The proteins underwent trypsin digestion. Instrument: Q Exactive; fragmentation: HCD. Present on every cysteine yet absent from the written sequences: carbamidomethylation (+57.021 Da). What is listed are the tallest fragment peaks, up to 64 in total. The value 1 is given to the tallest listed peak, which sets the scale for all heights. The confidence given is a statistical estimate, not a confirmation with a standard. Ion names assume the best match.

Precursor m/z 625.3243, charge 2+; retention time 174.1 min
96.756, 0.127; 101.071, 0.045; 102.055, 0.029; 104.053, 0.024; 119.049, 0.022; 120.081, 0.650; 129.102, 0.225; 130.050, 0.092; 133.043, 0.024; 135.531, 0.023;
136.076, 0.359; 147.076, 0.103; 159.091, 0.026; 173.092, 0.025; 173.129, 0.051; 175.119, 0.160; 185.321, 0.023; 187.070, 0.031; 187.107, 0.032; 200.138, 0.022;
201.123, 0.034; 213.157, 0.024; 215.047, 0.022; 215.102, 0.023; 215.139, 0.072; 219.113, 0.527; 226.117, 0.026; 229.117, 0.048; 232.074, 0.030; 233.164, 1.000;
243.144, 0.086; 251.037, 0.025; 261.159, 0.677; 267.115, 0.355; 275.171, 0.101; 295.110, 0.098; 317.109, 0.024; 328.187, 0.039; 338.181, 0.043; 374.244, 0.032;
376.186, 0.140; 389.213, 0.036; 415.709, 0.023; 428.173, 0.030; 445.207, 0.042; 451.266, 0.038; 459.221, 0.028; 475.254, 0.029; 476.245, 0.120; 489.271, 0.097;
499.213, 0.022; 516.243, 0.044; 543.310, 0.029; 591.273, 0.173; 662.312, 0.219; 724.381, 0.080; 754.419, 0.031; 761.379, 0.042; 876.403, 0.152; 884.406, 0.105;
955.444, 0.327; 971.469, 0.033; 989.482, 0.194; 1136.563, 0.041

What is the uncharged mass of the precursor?
The calculation (m/z − 1.00728) × 2 returns 1248.634 Da.

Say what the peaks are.
mz,ion
147.08,y(1) +Q
275.17,y(2) +K
389.21,y(3) +N
476.25,y(4) +S
591.27,y(5) +N[Deamidated]
662.31,y(6) +A
761.38,y(7) +V
876.40,y(8) +D
989.48,y(9) +L
1136.56,y(10) +F
261.16,b(2) +IF
374.24,b(3) +L
489.27,b(4) +D
130.05,y(1)-NH3
459.22,y(4)-NH3
971.47,y(9)-H2O
233.16,a(2)
187.07,AN[Deamidated] internal
187.11,DV-CO internal
201.12,LD-CO internal
215.10,DV internal
229.12,LD internal
243.14,NK internal
317.11,N[Deamidated]SN internal
328.19,LDV internal
376.19,FLD internal
445.21,N[Deamidated]SNK internal
475.25,FLDV internal
101.07,imm. Q
120.08,imm. F

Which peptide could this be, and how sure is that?
IFLDVAN[Deamidated]SNKQ
Estimated confidence: 99%

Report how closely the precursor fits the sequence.
Error -0.8 ppm vs. calculated m/z 625.3248.